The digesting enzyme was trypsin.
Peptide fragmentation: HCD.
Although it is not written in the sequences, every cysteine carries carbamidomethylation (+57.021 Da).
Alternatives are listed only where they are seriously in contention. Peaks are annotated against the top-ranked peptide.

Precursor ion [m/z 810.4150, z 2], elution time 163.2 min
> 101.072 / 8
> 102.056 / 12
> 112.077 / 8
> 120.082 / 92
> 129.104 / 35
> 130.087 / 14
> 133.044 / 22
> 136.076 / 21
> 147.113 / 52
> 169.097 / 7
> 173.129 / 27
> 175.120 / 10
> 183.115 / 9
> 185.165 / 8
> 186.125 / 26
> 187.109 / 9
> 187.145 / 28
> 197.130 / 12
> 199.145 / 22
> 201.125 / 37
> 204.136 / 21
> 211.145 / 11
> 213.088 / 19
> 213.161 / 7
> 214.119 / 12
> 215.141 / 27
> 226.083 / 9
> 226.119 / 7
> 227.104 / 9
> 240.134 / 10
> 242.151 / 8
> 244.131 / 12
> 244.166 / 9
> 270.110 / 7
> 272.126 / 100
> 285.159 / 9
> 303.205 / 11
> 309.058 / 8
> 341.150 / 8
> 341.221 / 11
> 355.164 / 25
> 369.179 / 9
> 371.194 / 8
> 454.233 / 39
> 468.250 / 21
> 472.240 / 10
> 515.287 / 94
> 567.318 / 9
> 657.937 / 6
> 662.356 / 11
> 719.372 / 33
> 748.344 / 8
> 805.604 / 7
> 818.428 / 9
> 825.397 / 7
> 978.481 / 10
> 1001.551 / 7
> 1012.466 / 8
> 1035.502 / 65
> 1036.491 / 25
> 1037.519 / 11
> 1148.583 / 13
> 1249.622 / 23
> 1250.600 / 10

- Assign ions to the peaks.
  147.11 y1 +K, 204.14 y2 +G, 303.21 y3 +V, 515.29 y5 +PN[Deamidated], 662.36 y6 +F, 719.37 y7 +G, 978.48 y9 +CV, 1035.50 y10 +G, 1148.58 y11 +I, 1249.62 y12 +T, 272.13 b3 +DGV, 371.19 b4 +V, 472.24 b5 +T, 129.10 y1-H2O, 130.09 y1-NH3, 186.13 y2-H2O, 187.11 y2-NH3, 454.23 b5-H2O, 567.32 b6-H2O, 244.13 a3, 173.13 internal VT-CO, 183.12 internal VT-H2O, 187.15 internal TI-CO, 197.13 internal TI-H2O, 199.15 internal VV, 201.13 internal VT, 213.09 internal PN[Deamidated], 215.14 internal TI, 369.18 internal PN[Deamidated]VG, 120.08 immonium F, 133.04 immonium C(cam)

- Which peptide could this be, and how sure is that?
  {"DGVVTIGCVGFPN[Deamidated]VGK": "firm, 99%"}

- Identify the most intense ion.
  Ion b3 is the peak at m/z 272.126: the first 3 residues (DGV), charge 1+.

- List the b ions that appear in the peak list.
  b3, b4 and b5.